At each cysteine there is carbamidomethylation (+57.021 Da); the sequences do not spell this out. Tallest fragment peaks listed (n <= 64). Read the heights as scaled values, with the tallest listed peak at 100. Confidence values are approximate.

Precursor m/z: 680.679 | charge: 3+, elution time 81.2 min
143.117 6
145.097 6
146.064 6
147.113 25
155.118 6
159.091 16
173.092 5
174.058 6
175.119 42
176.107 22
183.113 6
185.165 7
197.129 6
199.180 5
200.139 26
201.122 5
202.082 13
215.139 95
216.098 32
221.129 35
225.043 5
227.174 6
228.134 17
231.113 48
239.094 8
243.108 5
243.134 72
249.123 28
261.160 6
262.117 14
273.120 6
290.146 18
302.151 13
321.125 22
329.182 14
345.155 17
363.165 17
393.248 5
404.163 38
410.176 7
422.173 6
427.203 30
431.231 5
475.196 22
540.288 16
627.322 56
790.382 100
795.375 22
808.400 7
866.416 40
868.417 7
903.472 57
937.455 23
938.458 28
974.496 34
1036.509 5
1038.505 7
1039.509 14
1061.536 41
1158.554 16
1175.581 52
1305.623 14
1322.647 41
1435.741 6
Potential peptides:
* IEFTNLFNSAIYSIHDR [99%]
Formula: C93H138N24O28
Explained intensity: 71%
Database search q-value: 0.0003
Protein match: VWFD domain-containing protein (DPMN_085264, A0A9D3YFR2)
Position in protein: 3009-3025
Taxon: Dreissena polymorpha
Order not fixed by the main ion series: I1-E2, F3-N5
Fragment matches: [(790.382, "y6"), (215.139, "a2"), (243.134, "b2"), (903.472, "y7"), (627.322, "y5"), (1175.581, "y10"), (231.113, "internal FT-H2O"), (175.119, "y1"), (1322.647, "y11"), (1061.536, "y9"), (221.129, "internal FT-CO"), (974.496, "y8"), (216.098, "internal TN"), (427.203, "y3"), (249.123, "internal FT"), (200.139, "internal NL-CO"), (290.146, "y2"), (363.165, "internal FTN"), (345.155, "internal FTN-H2O"), (228.134, "internal NL"), (540.288, "y4"), (1158.554, "y10-NH3"), (1305.623, "y11-NH3"), (262.117, "internal FN"), (329.182, "internal TNL"), (202.082, "internal NS"), (410.176, "y3-NH3"), (183.113, "internal SI-H2O"), (1435.741, "y12"), (273.120, "y2-NH3"), (261.160, "internal LF"), (201.122, "internal SI")]

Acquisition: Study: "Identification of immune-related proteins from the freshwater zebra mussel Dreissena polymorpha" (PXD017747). This sample is of Dreissena polymorpha origin. The peptides result from digestion with trypsin. Spectrometer: Q Exactive HF.